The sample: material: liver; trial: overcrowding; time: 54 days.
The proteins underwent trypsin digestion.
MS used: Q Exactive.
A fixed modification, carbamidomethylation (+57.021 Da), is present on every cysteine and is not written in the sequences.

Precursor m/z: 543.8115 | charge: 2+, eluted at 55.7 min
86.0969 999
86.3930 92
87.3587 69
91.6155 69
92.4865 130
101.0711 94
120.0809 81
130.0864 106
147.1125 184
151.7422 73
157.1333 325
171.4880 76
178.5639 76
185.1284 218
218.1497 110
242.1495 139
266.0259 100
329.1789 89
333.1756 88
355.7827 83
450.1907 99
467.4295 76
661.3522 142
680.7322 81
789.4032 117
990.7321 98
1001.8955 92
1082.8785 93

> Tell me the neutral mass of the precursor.
1085.608 Da, from (m/z − 1.00728) × 2.

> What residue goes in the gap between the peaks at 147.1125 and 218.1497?
The spacing of 71.0372 matches alanine (A), whose residue mass is 71.0371.

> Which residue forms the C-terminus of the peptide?
Lysine, i.e. K.

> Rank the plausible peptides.
ALIQSLQDAK
ID confidence: firm

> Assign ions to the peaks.
y1 147.1125, y2 218.1497, y3 333.1756, y6 661.3522, y7 789.4032, b2 185.1284, y1-NH3 130.0864, a2 157.1333, internal IQ 242.1495, internal IQS 329.1789, immonium L/I 86.0969, immonium Q 101.0711

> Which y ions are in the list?
y1, y2, y3, y6 and y7.

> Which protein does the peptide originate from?
UDP-glucuronosyltransferase (LOC115579830, A0A671VL54), residues 145 to 154.